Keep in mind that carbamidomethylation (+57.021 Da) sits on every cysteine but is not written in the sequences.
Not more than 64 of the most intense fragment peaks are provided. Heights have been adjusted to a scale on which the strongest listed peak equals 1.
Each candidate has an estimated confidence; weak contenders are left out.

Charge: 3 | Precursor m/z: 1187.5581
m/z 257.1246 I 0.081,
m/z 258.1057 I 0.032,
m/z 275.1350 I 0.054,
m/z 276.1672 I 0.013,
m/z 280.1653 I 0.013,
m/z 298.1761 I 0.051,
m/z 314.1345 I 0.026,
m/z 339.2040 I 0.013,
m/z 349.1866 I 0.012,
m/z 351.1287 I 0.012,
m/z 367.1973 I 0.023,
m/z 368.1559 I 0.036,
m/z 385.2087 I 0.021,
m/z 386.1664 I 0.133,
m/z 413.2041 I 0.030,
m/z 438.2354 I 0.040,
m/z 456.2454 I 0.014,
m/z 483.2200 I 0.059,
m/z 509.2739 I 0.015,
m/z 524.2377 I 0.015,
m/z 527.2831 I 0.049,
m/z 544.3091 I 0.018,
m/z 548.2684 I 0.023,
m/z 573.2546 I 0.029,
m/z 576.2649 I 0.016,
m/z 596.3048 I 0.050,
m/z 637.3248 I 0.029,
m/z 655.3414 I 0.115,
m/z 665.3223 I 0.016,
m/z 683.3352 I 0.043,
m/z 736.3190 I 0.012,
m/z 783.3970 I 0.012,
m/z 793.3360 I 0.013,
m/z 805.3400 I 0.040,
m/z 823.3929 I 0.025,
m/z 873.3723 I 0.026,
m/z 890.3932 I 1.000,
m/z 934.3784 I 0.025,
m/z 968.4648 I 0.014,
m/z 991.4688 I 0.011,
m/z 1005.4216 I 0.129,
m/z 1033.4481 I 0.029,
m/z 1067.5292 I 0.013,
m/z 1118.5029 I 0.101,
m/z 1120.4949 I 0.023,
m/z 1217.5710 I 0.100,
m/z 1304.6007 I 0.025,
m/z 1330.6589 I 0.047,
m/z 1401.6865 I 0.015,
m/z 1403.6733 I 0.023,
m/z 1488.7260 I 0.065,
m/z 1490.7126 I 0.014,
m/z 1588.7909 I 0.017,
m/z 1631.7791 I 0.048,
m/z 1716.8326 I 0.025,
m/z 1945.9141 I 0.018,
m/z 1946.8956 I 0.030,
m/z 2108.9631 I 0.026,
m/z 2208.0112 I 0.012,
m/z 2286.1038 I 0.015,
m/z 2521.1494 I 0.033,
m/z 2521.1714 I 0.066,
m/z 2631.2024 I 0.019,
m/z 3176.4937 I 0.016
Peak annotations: 276.1672 -> y2 +TR; 573.2546 -> y4 +CH; 736.3190 -> y5 +Y; 793.3360 -> y6 +G; 890.3932 -> y7 +P; 1005.4216 -> y8 +D; 1118.5029 -> y9 +L; 1217.5710 -> y10 +V; 1330.6589 -> y11 +L; 1401.6865 -> y12 +A; 1488.7260 -> y13 +S; 1716.8326 -> y15 +EV; 1945.9141 -> y18 +GGD; 2108.9631 -> y19 +Y; 2208.0112 -> y20 +V; 2521.1714 -> y23 +PTD; 258.1057 -> b2 +(ac)-SQ; 386.1664 -> b3 +Q; 483.2200 -> b4 +P; 596.3048 -> b5 +L; 683.3352 -> b6 +S; 873.3723 -> y7-NH3; 2631.2024 -> y24-H2O; 368.1559 -> b3-H2O; 665.3223 -> b6-H2O; 823.3929 -> b8-H2O; 655.3414 -> a6; 257.1246 -> internal-QQ; 280.1653 -> internal-PLS-H2O; 298.1761 -> internal-PLS; 314.1345 -> internal-PTD; 339.2040 -> internal-QPL; 385.2087 -> internal-PLSS; 413.2041 -> internal-PTDV; 456.2454 -> internal-PLSSA; 527.2831 -> internal-PLSSAA; 576.2649 -> internal-PTDVY
Candidate: (ac)-SQQPLSSAAQPTDVYGGDEVSALVLDPGYCHTR
Confidence: 99%
Also possible: none
Molecular formula: C152H234N42O55S
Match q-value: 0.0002
Taxon: Verticillium dahliae
Stretches of unproven order: S1-Q2, S7-Q10, P11-D13, G16-D18, E19-V20, C30-H31, T32-R33

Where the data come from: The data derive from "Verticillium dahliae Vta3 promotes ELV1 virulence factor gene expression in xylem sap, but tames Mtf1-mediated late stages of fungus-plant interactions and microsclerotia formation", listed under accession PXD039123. The sample material stems from Verticillium dahliae JR2. The study examines how the transcription factor Vta3 of the tomato wilt fungus Verticillium dahliae controls virulence genes and the regulator Mtf1. For proteomics, GFP-Trap pull-downs from the wild type, a free-GFP strain and a Vta3-GFP strain tested whether Mtf1 co-purifies with Vta3. Conditions of this sample: strain: JR2; material: mycelium; medium: potato dextrose medium; time: 5 days growth; extract: GFP-Trap pull-down eluate. Proteolysis was carried out with trypsin. MS instrument: Q Exactive HF. Processing: isotope clusters collapsed and converted to charge 1; other peaks left as measured.